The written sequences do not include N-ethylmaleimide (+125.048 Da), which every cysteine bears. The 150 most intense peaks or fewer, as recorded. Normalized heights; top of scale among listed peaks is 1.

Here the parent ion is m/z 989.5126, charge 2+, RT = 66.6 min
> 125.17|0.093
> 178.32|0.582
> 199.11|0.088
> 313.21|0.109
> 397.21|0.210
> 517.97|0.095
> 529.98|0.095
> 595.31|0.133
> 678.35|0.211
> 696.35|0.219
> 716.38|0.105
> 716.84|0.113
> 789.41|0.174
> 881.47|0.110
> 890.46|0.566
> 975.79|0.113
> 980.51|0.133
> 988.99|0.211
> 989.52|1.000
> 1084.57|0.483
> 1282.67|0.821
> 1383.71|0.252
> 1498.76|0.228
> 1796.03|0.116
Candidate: PTPLADTPTPPTPMETIAK (confidence 90%)
PTMs: none
Formula: C88H144N20O29S
Calculated mass: 1977.0129 Da
Error: -1.1 ppm
Matched intensity: 69%
Cleavages seen: 6 of 18
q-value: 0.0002
Protein match: Acyl-coenzyme A oxidase (FGENESH: predicted gene_11.7, A0A0K3CME7)
Protein positions: 2-20
Species: Rhodotorula toruloides
Measured neutral mass: 1977.011 Da
Order taken from the database: P1-T2, P3-D6, P8-T9, P13-K19
Interpreted peaks:
- y7, 789.41
- y8, 890.46
- y10, 1084.57
- y12, 1282.67
- y13, 1383.71
- b2, 199.11
- b6, 595.31
- b7, 696.35
- b7-H2O, 678.35
- p-H2O^2, 980.51
- p^2, 989.52
- int. PLAD, 397.21

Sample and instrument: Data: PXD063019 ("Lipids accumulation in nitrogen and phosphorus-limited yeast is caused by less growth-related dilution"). Organisms in this study: Yarrowia lipolytica and Rhodotorula toruloides. The protease used was trypsin. MS2 fragmentation method: HCD.